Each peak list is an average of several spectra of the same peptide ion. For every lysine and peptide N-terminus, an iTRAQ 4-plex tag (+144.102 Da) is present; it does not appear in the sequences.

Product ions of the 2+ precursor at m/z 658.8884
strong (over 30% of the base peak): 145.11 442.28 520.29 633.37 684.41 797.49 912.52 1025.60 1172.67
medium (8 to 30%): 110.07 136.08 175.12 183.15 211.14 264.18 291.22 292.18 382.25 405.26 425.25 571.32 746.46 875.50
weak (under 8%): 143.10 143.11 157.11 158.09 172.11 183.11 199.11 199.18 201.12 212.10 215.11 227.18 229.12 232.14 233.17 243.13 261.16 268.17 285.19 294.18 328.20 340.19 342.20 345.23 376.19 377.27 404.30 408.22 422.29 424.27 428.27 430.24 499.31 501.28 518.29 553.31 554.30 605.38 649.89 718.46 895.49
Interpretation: FLDLLEPLGR
Match probability: 99%
Competing matches: n/a
Formula: C59[13C]3H101N14[15N]O16
Monoisotopic mass: 1315.7622 Da
Bonds covered: 9 of 9
Fragment annotation:
| m/z | ion |
|---|---|
| 175.12 | y1 |
| 232.14 | y2 |
| 345.23 | y3 |
| 442.28 | y4 |
| 571.32 | y5 |
| 684.41 | y6 |
| 797.49 | y7 |
| 912.52 | y8 |
| 1025.60 | y9 |
| 292.18 | b1 |
| 405.26 | b2 |
| 520.29 | b3 |
| 633.37 | b4 |
| 746.46 | b5 |
| 875.50 | b6 |
| 157.11 | y1-H2O |
| 158.09 | y1-NH3 |
| 215.11 | y2-NH3 |
| 328.20 | y3-NH3 |
| 424.27 | y4-H2O |
| 425.25 | y4-NH3 |
| 553.31 | y5-H2O |
| 554.30 | y5-NH3 |
| 895.49 | y8-NH3 |
| 264.18 | a1 |
| 377.27 | a2 |
| 605.38 | a4 |
| 718.46 | a5 |
| 649.89 | prec-H2O++ |
| 183.15 | int PL-CO |
| 199.18 | int LL-CO |
| 201.12 | int LD-CO |
| 211.14 | int PL |
| 227.18 | int LL |
| 229.12 | int LD |
| 243.13 | int LE |
| 268.17 | int PLG |
| 340.19 | int LEP |
| 342.20 | int LDL |
| 145.11 | intact tag |

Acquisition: The sample comes from Plasmodium falciparum. Peptide fragmentation: HCD.